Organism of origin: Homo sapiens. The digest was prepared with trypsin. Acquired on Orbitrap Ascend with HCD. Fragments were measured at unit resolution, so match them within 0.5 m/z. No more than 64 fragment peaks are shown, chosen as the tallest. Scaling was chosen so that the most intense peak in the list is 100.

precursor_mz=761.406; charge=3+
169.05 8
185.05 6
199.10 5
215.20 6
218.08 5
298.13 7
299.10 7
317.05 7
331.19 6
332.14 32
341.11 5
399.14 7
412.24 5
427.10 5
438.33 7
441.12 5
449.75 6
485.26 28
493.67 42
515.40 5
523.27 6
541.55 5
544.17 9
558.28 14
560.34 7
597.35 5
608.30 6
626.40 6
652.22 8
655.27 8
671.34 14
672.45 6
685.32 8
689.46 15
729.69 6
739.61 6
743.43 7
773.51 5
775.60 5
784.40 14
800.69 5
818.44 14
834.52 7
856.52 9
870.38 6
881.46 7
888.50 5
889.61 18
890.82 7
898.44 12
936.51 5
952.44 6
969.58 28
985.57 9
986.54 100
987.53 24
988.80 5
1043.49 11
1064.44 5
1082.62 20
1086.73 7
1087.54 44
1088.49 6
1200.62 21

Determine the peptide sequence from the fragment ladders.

Converting the precursor at m/z 761.406 (3+) to neutral mass gives 2281.196 Da.

y series read C-terminus first; origin at water plus a proton (19.018):
y ion 185.05: +166.03 = unidentified residues
y ion 332.14: +147.09 = F
y ion 560.34: +228.20 = a gap consistent with D + L/I, or E + V, or M + P, or N + N
y ion 689.46: +129.12 = E
y ion 818.44: +128.98 = E
y ion 889.61: +71.17 = A
y ion 986.54: +96.93 = P
y ion 1087.54: +101.00 = T
y ion 1200.62: +113.08 = L/I
Subtracting the last y ion from MH+: 1081.58 = unidentified residues

b ions, from the N-terminus, starting at a proton (1.007):
b ion 317.05: +316.04 = a gap consistent with C(+57.02) + R
b ion 558.28: +241.23 = a gap consistent with K/Q + L/I
b ion 671.34: +113.06 = L/I
b ion 784.40: +113.06 = L/I
b ion 898.44: +114.04 = N
b ion 969.58: +71.14 = A
b ion 1082.62: +113.04 = L/I

Together the steps give {316.04}{241.23}LLNALLTPAEE{228.20}F{166.03}, with each open stretch written as its mass. L stands for leucine or isoleucine, which have the same mass.

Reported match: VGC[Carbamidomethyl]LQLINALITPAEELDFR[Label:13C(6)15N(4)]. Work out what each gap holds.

Gap 316.04 -> VGC[Carbamidomethyl] (316.121)
Gap 241.23 -> LQ (241.143)
Gap 228.20 -> LD (228.111)
Gap 166.03 -> R[Label:13C(6)15N(4)] (166.109)
The peptide's calculated mass is 2281.202 Da.

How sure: 0.99
Identified fragments: y1+ 185.05, b3+ 317.05, y2+ 332.14, b4-H2O+ 412.24, y8++ 493.67, y9++ 544.17, b5+ 558.28, y4+ 560.34, b6+ 671.34, b6+ iso1 672.45, y5+ 689.46, b7+ 784.40, y6+ 818.44, b8-NH3+ 881.46, y7+ 889.61, b8+ 898.44, b9+ 969.58, y8+ 986.54, y8+ iso1 987.53, b10+ 1082.62, y9+ 1087.54, y9+ iso1 1088.49, y10+ 1200.62